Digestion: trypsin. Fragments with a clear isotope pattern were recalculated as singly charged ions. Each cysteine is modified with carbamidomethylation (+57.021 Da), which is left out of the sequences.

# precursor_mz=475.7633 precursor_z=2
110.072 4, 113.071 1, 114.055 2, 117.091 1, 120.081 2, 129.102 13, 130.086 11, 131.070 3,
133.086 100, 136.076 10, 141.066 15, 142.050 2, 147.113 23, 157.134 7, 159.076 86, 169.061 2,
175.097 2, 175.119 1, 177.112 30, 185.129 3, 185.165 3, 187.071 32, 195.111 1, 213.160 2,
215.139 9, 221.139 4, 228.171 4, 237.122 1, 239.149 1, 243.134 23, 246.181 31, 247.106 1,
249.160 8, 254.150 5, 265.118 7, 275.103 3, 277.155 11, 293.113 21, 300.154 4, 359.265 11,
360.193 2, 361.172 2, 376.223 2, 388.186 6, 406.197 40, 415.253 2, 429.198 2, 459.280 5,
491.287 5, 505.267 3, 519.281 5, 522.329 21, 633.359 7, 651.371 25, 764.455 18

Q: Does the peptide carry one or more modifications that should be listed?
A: Nope.

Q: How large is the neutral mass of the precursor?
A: 949.512 Da, obtained as 2 × (m/z − 1.00728).

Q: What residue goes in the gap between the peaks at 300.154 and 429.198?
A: Delta = 129.044; match: glutamate (E) (residue mass 129.043).

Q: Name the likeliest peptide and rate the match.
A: DALEYIVK
Reliability: very strong, 99%
Lower-ranked matches: nothing close

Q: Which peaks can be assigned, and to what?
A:
mz,ion
159.076,a2
406.197,int(LEY)
187.071,b2
246.181,y2
651.371,y5
147.113,y1
243.134,int(LE)
293.113,int(EY)
522.329,y4
764.455,y6
129.102,y1-18
277.155,int(YI)
130.086,y1-17
359.265,y3
136.076,imm(Y)
215.139,int(LE-28)
249.160,int(YI-28)
265.118,int(EY-28)
633.359,y5-18
157.134,int(AL-28)
388.186,int(LEY-18)
519.281,int(LEYI)
228.171,y2-18
300.154,b3
505.267,int(EYIV)
185.165,int(IV-28)
185.129,int(AL)
275.103,int(EY-18)
213.160,int(IV)
169.061,b2-18
429.198,b4
376.223,int(YIV)

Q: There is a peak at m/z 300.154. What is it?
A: The signal at m/z 300.154 is annotated b3: the first 3 residues (DAL), charge 1+.

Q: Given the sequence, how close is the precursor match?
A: Theoretical m/z 475.7633; mass error 0.0 ppm.

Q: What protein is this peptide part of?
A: Protein purity of essence isoform X1 (LOC118262946, A0A9R0DUV4, Spodoptera frugiperda), residues 4777 to 4784 (other genes whose proteins hold it: 2).